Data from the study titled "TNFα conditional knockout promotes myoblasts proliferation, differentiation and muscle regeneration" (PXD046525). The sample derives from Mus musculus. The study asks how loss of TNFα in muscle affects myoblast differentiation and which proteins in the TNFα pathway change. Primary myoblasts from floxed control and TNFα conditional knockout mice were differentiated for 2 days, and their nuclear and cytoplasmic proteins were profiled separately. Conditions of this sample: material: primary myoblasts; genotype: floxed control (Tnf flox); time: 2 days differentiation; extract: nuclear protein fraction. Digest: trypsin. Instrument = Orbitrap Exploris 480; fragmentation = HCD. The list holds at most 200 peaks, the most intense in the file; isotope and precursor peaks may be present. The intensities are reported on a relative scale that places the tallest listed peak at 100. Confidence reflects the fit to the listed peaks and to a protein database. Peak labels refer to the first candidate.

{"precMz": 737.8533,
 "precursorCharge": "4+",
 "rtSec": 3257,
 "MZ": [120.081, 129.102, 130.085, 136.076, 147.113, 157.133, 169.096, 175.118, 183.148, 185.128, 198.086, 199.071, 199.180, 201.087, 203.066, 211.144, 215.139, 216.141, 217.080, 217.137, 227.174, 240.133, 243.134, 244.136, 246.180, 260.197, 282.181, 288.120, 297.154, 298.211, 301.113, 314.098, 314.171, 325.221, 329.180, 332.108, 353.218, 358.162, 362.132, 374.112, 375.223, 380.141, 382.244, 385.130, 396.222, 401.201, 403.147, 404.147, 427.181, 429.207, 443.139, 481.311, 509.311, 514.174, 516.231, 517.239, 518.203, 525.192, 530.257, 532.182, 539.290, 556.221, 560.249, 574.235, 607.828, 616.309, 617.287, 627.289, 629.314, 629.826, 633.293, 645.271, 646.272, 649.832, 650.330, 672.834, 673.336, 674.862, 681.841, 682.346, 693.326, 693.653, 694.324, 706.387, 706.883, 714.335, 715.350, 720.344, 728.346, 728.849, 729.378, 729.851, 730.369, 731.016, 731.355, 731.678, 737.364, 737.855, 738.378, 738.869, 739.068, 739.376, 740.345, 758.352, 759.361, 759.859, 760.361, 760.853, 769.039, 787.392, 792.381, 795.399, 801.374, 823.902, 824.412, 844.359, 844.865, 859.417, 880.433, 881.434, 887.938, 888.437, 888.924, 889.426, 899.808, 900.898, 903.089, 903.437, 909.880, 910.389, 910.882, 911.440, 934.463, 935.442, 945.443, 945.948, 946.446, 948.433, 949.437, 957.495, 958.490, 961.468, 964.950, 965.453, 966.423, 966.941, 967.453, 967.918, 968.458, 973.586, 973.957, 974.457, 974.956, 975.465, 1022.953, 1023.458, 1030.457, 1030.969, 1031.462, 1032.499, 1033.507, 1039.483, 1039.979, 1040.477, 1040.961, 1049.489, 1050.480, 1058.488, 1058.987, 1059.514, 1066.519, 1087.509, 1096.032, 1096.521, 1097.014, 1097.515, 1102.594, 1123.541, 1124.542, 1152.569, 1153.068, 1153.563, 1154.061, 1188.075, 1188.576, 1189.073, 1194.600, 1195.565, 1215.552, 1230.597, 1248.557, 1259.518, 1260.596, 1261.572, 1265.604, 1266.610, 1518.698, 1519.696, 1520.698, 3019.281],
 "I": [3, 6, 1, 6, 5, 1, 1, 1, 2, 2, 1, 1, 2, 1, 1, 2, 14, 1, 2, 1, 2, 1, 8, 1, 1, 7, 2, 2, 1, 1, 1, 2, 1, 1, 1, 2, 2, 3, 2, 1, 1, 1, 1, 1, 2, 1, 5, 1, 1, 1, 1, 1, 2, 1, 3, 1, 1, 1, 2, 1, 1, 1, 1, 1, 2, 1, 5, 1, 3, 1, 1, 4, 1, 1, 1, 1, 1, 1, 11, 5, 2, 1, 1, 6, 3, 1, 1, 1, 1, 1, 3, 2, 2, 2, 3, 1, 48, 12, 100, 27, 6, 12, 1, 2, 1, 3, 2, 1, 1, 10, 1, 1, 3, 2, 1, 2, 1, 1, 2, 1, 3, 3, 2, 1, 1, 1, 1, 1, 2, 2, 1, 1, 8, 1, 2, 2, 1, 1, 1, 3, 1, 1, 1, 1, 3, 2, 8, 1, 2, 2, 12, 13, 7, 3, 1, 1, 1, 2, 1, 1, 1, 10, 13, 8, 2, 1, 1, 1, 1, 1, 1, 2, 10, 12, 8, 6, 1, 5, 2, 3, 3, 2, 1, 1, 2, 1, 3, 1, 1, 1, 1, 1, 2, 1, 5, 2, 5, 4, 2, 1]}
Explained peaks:
120.081 immonium F
129.102 y1-H2O
130.085 y1-NH3
147.113 y1
215.139 a2
216.141 a2 isotope
243.134 b2
244.136 b2 isotope
260.197 y2
288.120 SEA internal
298.211 AIL internal
301.113 GDGA internal
314.098 EDS-H2O internal
314.171 EAI internal
332.108 EDS internal
358.162 b3
375.223 y3
382.244 KPGV internal
401.201 SEAI internal
403.147 DSEA internal
404.147 DSEA internal isotope
427.181 b4-H2O
556.221 b5-H2O
574.235 b5
633.293 y11++
645.271 b6
646.272 b6 isotope
693.326 y20+++
714.335 y6
731.016 y21+++
731.355 y21+++ isotope
737.855 prec++++
740.345 b7-H2O
758.352 b7
759.361 b7 isotope
759.859 y14++
760.361 y14++ isotope
792.381 y23+++
801.374 y7
823.902 y15++
859.417 y16++
887.938 y17++
888.437 y17++ isotope
945.443 y18++
945.948 y18++ isotope
946.446 y18++ 2nd isotope
948.433 y8
949.437 y8 isotope
964.950 y19-H2O++
965.453 y19-H2O++ isotope
973.957 y19++
974.457 y19++ isotope
974.956 y19++ 2nd isotope
975.465 y19++ 3rd isotope
1030.457 y20-H2O++
1039.483 y20++
1039.979 y20++ isotope
1040.477 y20++ 2nd isotope
1049.489 y9
1059.514 b10
1087.509 y21-NH3++
1096.032 y21++
1152.569 y22++
1153.068 y22++ isotope
1153.563 y22++ 2nd isotope
1154.061 y22++ 3rd isotope
1188.075 y23++
1188.576 y23++ isotope
1189.073 y23++ 2nd isotope
1248.557 y11-NH3
1518.698 y14
1519.696 y14 isotope
1520.698 y14 2nd isotope
Interpretation: LEDSEAILMGDGAKPGVSETFSSHDDIK, probability 99%
Modified residues: none
Molecular formula: C125H198N32O48S
Explained intensity: 34%
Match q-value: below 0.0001
Neutral mass: 2947.384 Da
Stretches of unproven order: L1-E2, S4-E5, P15-V17, S18-E19, S23-D25